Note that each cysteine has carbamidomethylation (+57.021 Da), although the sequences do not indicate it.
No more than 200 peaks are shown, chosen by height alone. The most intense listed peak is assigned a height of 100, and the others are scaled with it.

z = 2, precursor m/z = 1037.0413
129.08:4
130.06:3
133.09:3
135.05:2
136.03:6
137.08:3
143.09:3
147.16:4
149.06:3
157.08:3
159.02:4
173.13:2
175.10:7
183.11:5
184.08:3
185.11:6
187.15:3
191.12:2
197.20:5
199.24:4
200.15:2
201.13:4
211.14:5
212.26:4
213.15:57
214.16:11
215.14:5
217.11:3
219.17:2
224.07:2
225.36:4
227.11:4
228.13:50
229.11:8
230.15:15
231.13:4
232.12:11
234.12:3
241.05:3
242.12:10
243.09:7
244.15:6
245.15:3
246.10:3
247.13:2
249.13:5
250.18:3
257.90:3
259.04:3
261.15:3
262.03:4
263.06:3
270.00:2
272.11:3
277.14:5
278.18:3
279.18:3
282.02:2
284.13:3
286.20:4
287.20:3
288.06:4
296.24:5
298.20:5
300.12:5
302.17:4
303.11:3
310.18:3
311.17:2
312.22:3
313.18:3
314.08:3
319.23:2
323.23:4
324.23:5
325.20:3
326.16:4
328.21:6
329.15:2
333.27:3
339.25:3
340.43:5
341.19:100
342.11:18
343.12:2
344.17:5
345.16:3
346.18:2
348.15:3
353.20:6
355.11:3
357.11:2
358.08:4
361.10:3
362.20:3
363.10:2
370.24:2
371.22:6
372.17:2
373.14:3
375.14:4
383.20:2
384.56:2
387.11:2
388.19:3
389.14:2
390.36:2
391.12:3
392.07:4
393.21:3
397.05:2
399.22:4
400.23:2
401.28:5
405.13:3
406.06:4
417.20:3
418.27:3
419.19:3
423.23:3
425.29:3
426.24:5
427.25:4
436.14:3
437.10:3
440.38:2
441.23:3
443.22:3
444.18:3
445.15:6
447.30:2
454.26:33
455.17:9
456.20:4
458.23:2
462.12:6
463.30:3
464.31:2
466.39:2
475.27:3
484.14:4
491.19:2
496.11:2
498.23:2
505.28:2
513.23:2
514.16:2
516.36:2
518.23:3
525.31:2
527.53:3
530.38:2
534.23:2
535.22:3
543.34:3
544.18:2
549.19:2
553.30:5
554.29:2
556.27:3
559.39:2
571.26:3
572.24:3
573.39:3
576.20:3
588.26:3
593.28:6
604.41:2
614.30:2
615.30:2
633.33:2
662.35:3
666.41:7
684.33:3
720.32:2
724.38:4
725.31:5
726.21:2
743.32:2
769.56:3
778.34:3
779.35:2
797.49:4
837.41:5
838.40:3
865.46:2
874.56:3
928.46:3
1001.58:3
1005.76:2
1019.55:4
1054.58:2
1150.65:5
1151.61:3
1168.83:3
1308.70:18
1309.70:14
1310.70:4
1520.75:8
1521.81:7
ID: [Acetyl]-AVQLVPDSALSLLMMTEGR
Est. probability: 0.99
Cleavages seen: 12 of 18 | Measured neutral mass: 2072.068 Da | Residues the ladder does not order: A1-V2, P6-D7, S8-A9, L10-L12, M15-T16
Fragment assignments: y_1 (175.10) | y_2 (232.12) | y_3 (361.10) | y_5 (593.28) | y_6 (724.38) | y_7 (837.41) | y_10 (1150.65) | y_12 (1308.70) | y_14 (1520.75) | b_2 (213.15) | b_3 (341.19) | b_4 (454.26) | b_5 (553.30) | y_3-NH3 (344.17) | b_3-H2O (323.23) | b_3-NH3 (324.23) | b_6-NH3 (633.33) | a_2 (185.11) | a_3 (313.18) | a_4 (426.24) | a_5 (525.31) | b_4 isotope (455.17) | y_7 isotope (838.40) | y_10 isotope (1151.61) | y_12 isotope (1309.70) | y_14 isotope (1521.81)

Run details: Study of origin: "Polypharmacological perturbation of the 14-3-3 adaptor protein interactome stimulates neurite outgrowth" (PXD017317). The origin of the sample is Rattus norvegicus. The sample: material: cortical neuron lysate; time: 7 days in vitro; extract: GST-14-3-3 epsilon pull-down. Peptides were generated by digestion with trypsin. Instrument used: Orbitrap Fusion. Fragment tolerance: 0.5 m/z.